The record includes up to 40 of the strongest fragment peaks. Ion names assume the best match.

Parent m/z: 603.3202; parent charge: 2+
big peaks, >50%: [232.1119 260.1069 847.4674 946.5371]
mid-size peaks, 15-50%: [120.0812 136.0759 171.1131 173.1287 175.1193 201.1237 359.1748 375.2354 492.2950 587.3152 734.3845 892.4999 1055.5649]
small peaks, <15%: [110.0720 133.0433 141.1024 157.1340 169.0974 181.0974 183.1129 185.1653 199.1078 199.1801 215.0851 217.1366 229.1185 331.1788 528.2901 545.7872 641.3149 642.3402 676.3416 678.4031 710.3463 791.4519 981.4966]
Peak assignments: 175.1193: y1 | 375.2354: y3 | 587.3152: y5 | 734.3845: y6 | 847.4674: y7 | 946.5371: y8 | 260.1069: b2 | 359.1748: b3 | 133.0433: a1 | 232.1119: a2 | 331.1788: a3 | 173.1287: internal-SI-CO | 183.1129: internal-SI-H2O | 201.1237: internal-SI | 120.0812: immonium F
Rank 1: C[+57.0215]VVIFPDSIR, 99%
PTMs: carbamidomethylation on C1
Formula: C54H88N14O15S
Calculated mass: 1204.6274 Da
Protein match: Cystathionine beta-synthase (CBS, A0A8V0Y6C9)
Position in protein: 398-407
Protein's organism: Gallus gallus
Observed mass: 1204.626 Da
Residues the ladder does not order: C1-V2, P6-D7, S8-I9

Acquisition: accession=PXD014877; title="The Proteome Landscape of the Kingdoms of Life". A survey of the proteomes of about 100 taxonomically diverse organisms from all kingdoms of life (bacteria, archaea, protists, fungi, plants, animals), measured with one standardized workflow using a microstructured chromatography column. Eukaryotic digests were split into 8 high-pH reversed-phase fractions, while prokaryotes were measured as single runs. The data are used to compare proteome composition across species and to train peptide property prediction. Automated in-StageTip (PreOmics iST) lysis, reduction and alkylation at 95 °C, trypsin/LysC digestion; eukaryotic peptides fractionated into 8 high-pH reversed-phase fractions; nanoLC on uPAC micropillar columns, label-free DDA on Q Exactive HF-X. Recorded for this sample: organism: Gallus gallus; fraction: high-pH fraction 7. The protein sample was treated with trypsin for digestion. Ions fragmented via HCD.